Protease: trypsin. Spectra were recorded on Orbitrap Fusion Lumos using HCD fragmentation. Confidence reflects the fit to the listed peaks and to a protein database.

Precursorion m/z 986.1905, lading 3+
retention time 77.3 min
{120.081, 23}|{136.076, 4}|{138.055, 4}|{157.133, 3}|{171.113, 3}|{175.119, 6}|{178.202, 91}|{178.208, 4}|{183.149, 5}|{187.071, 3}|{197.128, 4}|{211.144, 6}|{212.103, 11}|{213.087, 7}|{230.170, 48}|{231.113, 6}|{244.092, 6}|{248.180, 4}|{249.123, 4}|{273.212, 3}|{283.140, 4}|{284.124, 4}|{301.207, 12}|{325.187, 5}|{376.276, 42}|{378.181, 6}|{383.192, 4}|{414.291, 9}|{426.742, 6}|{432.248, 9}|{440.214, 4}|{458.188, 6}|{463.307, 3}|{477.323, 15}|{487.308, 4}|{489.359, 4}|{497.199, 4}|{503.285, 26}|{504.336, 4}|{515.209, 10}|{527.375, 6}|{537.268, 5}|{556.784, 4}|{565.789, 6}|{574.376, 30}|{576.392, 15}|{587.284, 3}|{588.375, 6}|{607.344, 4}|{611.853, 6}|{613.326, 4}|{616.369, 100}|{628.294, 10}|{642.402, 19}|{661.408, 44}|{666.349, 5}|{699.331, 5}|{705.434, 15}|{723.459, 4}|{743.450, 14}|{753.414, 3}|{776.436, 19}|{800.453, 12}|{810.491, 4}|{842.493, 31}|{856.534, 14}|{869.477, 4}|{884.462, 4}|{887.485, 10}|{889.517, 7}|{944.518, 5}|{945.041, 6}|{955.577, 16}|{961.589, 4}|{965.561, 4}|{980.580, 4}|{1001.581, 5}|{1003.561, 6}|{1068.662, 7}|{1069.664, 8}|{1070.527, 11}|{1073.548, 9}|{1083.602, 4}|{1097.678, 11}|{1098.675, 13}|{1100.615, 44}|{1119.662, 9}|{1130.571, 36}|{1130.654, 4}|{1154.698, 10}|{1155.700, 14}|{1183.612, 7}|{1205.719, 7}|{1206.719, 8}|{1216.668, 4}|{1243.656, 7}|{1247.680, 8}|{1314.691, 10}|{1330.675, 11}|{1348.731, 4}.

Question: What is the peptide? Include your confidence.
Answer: (tmt)-AMALPSSGEGLAFFTFPNIDSPTK(tmt)
How sure: 0.99

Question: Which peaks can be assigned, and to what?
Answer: b4+ = 616.369, intact tag = 230.170, y4+ = 661.408, y8+ = 1100.615, y1+ = 376.276, b10+ = 1130.571, y3+ = 574.376, b3+ = 503.285, F immonium = 120.081, y5+ = 776.436, y2+ = 477.323, b1+ = 301.207, b6+ = 800.453, int(PN) = 212.103, b12+ = 1314.691, b7+ = 887.485, int(PSSGEG) = 515.209, b2+ = 432.248, b9+ = 1073.548, y9+ = 1247.680, b11+ = 1243.656, y6+ = 889.517, int(FT-H2O) = 231.113, int(LP) = 211.144, int(GEG) = 244.092, y7+ = 1003.561, int(PSSGE) = 458.188, a4+ = 588.375, int(PNI) = 325.187, int(LP-CO) = 183.149, int(PNID) = 440.214, y10+ = 1348.731, b7-H2O+ = 869.477, int(FT) = 249.123, int(GL) = 171.113, a1+ = 273.212, int(GE) = 187.071
Probable second peptide in the scan: (tmt)-ALLDTLQLGPDALTVHLIHEVTK(tmt) [z=3] - b2+ = 414.291, b3+ = 527.375, y3+ = 576.392, b4+ = 642.402, y4+ = 705.434, b5+ = 743.450, y5+ = 842.493, b6+ = 856.534, y6+ = 955.577, y7+ = 1068.662, b8+ = 1097.678, b9+ = 1154.698, y8+ = 1205.719